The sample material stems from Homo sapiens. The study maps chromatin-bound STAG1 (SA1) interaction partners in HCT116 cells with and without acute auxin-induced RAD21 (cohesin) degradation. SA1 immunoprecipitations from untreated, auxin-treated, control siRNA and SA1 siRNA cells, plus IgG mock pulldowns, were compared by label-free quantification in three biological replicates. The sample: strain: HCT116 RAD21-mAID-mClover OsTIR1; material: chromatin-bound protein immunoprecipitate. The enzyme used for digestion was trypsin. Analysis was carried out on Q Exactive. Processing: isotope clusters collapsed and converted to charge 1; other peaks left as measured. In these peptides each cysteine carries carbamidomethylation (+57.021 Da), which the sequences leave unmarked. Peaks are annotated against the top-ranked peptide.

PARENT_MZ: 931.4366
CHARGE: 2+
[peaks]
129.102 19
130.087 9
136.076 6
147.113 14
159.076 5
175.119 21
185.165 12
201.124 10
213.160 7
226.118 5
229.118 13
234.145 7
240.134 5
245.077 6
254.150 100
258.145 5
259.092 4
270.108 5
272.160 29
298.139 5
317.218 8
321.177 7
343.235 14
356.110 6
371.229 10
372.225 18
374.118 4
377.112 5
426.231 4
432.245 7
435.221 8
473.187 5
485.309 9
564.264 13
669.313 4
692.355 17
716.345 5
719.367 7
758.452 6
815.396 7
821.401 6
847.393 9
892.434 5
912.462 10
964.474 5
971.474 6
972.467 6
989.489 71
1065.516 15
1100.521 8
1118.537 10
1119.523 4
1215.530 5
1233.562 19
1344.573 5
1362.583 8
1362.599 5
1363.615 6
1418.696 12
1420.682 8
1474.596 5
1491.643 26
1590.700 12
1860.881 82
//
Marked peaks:
147.113  y1+
234.145  y2+
321.177  y3+
435.221  y4+
564.264  y5+
692.355  y6+
821.401  y7+
892.434  y8+
989.489  y9+
1118.537  y10+
1233.562  y11+
1362.599  y12+
1491.643  y13+
1590.700  y14+
159.076  b2+
272.160  b3+
371.229  b4+
129.102  y1-H2O+
130.087  y1-NH3+
971.474  y9-H2O+
972.467  y9-NH3+
1100.521  y10-H2O+
254.150  b3-H2O+
343.235  a4+
185.165  internal LV-CO
201.124  internal SL
213.160  internal LV
229.118  internal VE
240.134  internal EK-H2O
245.077  internal ED
258.145  internal EK
259.092  internal EE
298.139  internal EPA
356.110  internal EED-H2O
374.118  internal EED
473.187  internal VEED
Candidate: ASLVEEDEPAEKENSSK
P(correct): 0.99
Competing matches: n/a
Formula: C76H124N20O34; Mass error: -0.1 ppm; Intensity explained: 64%; Bonds covered: 15 of 16; Organism: Homo sapiens; Stretches of unproven order: A1-S2